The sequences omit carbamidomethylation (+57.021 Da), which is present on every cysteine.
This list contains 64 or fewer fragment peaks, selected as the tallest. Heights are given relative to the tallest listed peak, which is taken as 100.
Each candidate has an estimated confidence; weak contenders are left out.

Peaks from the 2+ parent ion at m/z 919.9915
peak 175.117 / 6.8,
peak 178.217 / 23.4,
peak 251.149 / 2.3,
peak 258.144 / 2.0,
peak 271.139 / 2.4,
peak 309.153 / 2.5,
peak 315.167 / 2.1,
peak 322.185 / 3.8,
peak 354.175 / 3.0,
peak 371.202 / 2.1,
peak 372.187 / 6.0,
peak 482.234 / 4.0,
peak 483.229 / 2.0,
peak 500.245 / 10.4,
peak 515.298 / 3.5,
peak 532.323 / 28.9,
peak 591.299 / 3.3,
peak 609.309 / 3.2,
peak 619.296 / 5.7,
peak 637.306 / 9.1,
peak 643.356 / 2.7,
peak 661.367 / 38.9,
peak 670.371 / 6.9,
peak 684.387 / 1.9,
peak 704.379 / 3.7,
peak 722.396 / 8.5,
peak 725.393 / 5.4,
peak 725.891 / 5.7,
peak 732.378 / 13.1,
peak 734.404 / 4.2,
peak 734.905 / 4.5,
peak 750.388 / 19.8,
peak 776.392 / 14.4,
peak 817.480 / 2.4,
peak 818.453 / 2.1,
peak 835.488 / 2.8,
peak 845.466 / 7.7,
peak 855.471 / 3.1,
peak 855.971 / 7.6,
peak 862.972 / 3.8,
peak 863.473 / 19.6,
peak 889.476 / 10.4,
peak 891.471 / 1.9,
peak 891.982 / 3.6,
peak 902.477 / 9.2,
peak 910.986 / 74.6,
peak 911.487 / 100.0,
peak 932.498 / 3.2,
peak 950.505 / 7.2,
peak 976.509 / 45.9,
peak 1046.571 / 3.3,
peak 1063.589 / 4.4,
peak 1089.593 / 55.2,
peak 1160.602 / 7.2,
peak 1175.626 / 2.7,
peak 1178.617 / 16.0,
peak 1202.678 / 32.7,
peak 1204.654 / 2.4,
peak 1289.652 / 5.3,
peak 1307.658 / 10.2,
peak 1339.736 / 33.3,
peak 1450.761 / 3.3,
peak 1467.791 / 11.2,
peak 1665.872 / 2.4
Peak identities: p-18^2+ M+1 at 911.487; p-18^2+ at 910.986; y9 at 1089.593; y8 at 976.509; y5 at 661.367; y11 at 1339.736; y10 at 1202.678; y4 at 532.323; b5 at 750.388; b6 at 863.473; b9 at 1178.617; y6 at 776.392; b5-18 at 732.378; y12 at 1467.791; y7 at 889.476; b3 at 500.245; b10 at 1307.658; b4 at 637.306; a5 at 722.396; b6-18 at 845.466; b9-18 at 1160.602; b7 at 950.505; y11^2+ at 670.371; y1 at 175.117; b2 at 372.187; b4-18 at 619.296; y12-17^2+ at 725.891; y12-18^2+ at 725.393; b10-18 at 1289.652; y12^2+ M+1 at 734.905; b8 at 1063.589; y12^2+ at 734.404; b3-18 at 482.234; y2 at 322.185; y4-17 at 515.298; b8-17 at 1046.571; y12-17 at 1450.761; b7-18 at 932.498; a4 at 609.309; y13^2+ at 855.471; b2-18 at 354.175; y5-18 at 643.356; HL internal at 251.149; K[GG]Q internal at 371.202
Hits:
* EK[GG]QHLLSIDEPLFR (99%)
Formula: C82H131N23O25; Error: -0.1 ppm; Explained intensity: 89%; From protein: E3 ubiquitin-protein ligase RNF213 (RNF213, Q63HN8); Position in protein: 746-759; Protein's organism: Homo sapiens; Order not shown by the fragments: P11-L12

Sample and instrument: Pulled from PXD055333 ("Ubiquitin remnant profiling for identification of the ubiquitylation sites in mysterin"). The sample was sourced from Homo sapiens. The sample: strain: HEK293T; material: cells; genotype: mysterin wild type overexpression; extract: K-ε-GG ubiquitin remnant peptide enrichment. The peptides result from digestion with trypsin. Instrument and fragmentation method: Orbitrap Fusion Lumos, HCD.